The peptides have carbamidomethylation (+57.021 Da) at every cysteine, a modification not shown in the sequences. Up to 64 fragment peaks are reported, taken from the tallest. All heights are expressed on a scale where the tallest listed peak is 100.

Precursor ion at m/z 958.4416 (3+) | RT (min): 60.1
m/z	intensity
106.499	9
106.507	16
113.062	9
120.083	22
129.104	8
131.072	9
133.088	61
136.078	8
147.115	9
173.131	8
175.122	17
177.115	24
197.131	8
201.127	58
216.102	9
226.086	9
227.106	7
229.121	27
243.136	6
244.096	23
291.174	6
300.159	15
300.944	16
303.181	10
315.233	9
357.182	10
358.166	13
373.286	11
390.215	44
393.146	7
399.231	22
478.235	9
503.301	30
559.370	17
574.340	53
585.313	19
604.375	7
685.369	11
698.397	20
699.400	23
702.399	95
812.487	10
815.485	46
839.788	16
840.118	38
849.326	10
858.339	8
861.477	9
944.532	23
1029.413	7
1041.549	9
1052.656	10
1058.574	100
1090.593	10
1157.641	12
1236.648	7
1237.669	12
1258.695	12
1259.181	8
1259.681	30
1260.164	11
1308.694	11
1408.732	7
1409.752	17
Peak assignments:
120.083 → imm. F
136.078 → imm. Y
173.131 → int TV-CO
175.122 → y1
201.127 → int TV
216.102 → int SQ
226.086 → int NE-H2O
243.136 → b2
244.096 → int NE
303.181 → y2
357.182 → int NEI
390.215 → y3
503.301 → y4
574.340 → y5
685.369 → y6-NH3
702.399 → y6
815.485 → y7
944.532 → y8
1041.549 → y9-NH3
1058.574 → y9
1157.641 → y10
1258.695 → y11
Interpretation: LEECYHFFDDVCTVNEIQALSQR
Match confidence: 99%
Modified residues: only the fixed ones
Molecular formula: C124H185N33O42S2
Error: +8.1 ppm
Share of listed intensity explained: 51%
Backbone bonds with an ion: 12 of 22
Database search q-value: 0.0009
Protein match: Transcriptional repressor (yerC, A0A1D2LXI4)

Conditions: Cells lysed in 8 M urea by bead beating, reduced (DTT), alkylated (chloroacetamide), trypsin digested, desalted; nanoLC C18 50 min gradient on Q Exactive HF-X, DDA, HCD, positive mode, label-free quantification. Experimental condition: material: bacterial cells; medium: meat simulation medium; time: exponential growth phase. enzyme=trypsin. Fragment spectra were generated by HCD and measured on Q Exactive HF-X.